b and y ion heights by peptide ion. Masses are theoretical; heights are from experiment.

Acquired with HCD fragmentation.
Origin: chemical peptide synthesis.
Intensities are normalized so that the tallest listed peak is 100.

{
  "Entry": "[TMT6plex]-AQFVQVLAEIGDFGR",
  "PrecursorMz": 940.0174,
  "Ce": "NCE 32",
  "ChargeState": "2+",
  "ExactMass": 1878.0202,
  "productMz": [175.12, 232.14, 301.21, 379.21, 429.27, 494.24, 551.26, 576.33, 664.34, 675.40, 793.38, 803.46, 864.42, 902.53, 977.51, 1015.61, 1076.57, 1086.65, 1204.63, 1215.69, 1303.70, 1328.78, 1385.80, 1450.77, 1500.83, 1578.83, 1647.89, 1704.92],
  "int": [10, 4, 30, 100, 35, 3, 10, 35, 27, 36, 9, 36, 18, 38, 25, 26, 16, 16, 28, 26, 20, 10, 2, 20, 27, 15, 1, 4],
  "assignment": ["y1", "y2", "b1", "y3", "b2", "y4", "y5", "b3", "y6", "b4", "y7", "b5", "y8", "b6", "y9", "b7", "y10", "b8", "y11", "b9", "y12", "b10", "b11", "y13", "b12", "y14", "b13", "b14"]
}

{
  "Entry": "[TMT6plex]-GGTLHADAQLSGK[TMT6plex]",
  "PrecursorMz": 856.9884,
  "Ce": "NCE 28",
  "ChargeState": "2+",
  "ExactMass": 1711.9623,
  "productMz": [287.19, 376.28, 433.30, 445.26, 520.33, 558.34, 578.32, 633.41, 695.40, 713.90, 761.47, 766.44, 832.51, 881.47, 947.54, 952.50, 1018.57, 1080.56, 1155.63, 1193.65, 1268.72, 1280.68],
  "int": [6, 18, 18, 18, 35, 41, 6, 24, 47, 18, 12, 18, 94, 100, 24, 12, 35, 12, 29, 12, 12, 6],
  "assignment": ["b1", "y1", "y2", "b3", "y3", "b4", "y9++", "y4", "b5", "y12++", "y5", "b6", "y6", "b7", "y7", "b8", "y8", "b9", "y9", "b10", "y10", "b11"]
}

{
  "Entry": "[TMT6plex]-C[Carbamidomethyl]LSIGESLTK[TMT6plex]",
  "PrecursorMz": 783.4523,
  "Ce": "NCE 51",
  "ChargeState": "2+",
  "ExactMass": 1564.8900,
  "productMz": [376.28, 390.20, 477.32, 503.28, 590.32, 590.41, 677.44, 703.40, 760.42, 889.47],
  "int": [15, 100, 8, 29, 32, 1, 2, 4, 6, 4],
  "assignment": ["y1", "b1", "y2", "b2", "b3", "y3", "y4", "b4", "b5", "b6"]
}

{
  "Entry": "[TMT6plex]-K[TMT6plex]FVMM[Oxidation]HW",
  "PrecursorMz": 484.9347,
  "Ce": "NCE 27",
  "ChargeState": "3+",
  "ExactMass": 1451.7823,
  "productMz": [205.10, 294.22, 342.16, 367.75, 417.29, 482.81, 489.19, 556.32, 624.85, 964.61, 1111.64],
  "int": [51, 5, 20, 4, 16, 66, 1, 100, 57, 1, 3],
  "assignment": ["y1", "b1++", "y2", "b2++", "b3++", "b4++", "y3", "b5++", "b6++", "b4", "b5"]
}

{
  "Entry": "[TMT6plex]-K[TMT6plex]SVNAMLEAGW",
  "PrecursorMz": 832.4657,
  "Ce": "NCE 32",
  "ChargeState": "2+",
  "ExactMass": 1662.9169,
  "productMz": [205.10, 262.12, 333.16, 462.20, 479.81, 545.33, 575.28, 587.43, 601.87, 666.39, 674.46, 701.91, 730.42, 773.53, 887.57, 958.61, 1089.65, 1202.73, 1331.78],
  "int": [13, 13, 4, 2, 29, 65, 1, 4, 52, 100, 1, 42, 28, 2, 4, 6, 10, 3, 3],
  "assignment": ["y1", "y2", "y3", "y4", "b5++", "b6++", "y5", "b1", "b7++", "b8++", "b2", "b9++", "b10++", "b3", "b4", "b5", "b6", "b7", "b8"]
}

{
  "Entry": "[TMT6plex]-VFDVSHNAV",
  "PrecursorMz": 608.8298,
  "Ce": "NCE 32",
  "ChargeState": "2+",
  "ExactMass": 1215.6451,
  "productMz": [189.12, 303.17, 329.24, 440.23, 457.75, 476.31, 514.77, 527.26, 550.29, 591.33, 626.33, 690.40, 777.43, 914.49],
  "int": [2, 3, 5, 6, 36, 2, 100, 3, 52, 29, 3, 15, 45, 5],
  "assignment": ["y2", "y3", "b1", "y4", "b6++", "b2", "b7++", "y5", "b8++", "b3", "y6", "b4", "b5", "b6"]
}

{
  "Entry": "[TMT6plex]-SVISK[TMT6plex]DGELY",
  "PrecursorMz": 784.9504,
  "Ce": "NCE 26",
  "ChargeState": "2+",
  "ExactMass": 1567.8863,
  "productMz": [317.20, 416.27, 487.33, 529.35, 544.84, 573.35, 616.39, 637.87, 694.41, 953.51, 1040.55, 1153.63, 1252.70],
  "int": [7, 11, 9, 12, 100, 4, 4, 67, 84, 4, 18, 14, 9],
  "assignment": ["b1", "b2", "b5++", "b3", "b6++", "b7++", "b4", "b8++", "b9++", "y6", "y7", "y8", "y9"]
}

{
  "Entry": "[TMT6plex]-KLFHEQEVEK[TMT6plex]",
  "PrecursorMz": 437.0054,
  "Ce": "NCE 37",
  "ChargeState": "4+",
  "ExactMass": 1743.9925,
  "productMz": [376.28, 378.24, 442.76, 471.35, 505.32, 506.79, 571.31, 604.39, 618.42, 755.48, 884.52],
  "int": [83, 42, 63, 25, 100, 59, 38, 6, 61, 8, 5],
  "assignment": ["y1", "b4++", "b5++", "b2", "y2", "b6++", "b7++", "y3", "b3", "b4", "b5"]
}

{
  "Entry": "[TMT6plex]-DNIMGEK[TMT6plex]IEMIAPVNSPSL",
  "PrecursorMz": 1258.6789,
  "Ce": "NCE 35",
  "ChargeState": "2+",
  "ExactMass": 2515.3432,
  "productMz": [219.13, 316.19, 345.20, 403.22, 459.24, 517.26, 572.32, 703.36, 713.38, 744.91, 760.39, 784.42, 810.43, 866.97, 889.43, 902.49, 951.02, 1000.55, 1057.57, 1101.09, 1193.13, 1246.69, 1359.77, 1488.81, 1619.85, 1732.94, 1803.97],
  "int": [6, 34, 10, 9, 7, 2, 8, 7, 19, 36, 2, 7, 65, 62, 8, 100, 7, 15, 18, 11, 1, 8, 5, 9, 10, 10, 10],
  "assignment": ["y2", "y3", "b1", "y4", "b2", "y5", "b3", "b4", "y7", "b9++", "b5", "y8", "b10++", "b11++", "b6", "b12++", "b13++", "b14++", "b15++", "b16++", "b18++", "b7", "b8", "b9", "b10", "b11", "b12"]
}

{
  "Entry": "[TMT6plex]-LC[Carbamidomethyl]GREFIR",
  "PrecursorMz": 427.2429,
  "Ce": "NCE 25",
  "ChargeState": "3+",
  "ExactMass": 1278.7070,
  "productMz": [175.12, 218.14, 288.20, 343.25, 358.71, 360.71, 389.22, 423.23, 435.27, 469.24, 496.76, 503.28, 553.30, 560.31, 564.31, 992.52],
  "int": [89, 2, 13, 26, 29, 2, 7, 30, 38, 13, 77, 24, 100, 13, 60, 3],
  "assignment": ["y1", "y3++", "y2", "b1", "b4++", "y5++", "y6++", "b5++", "y3", "y7++", "b6++", "b2", "b7++", "b3", "y4", "b6"]
}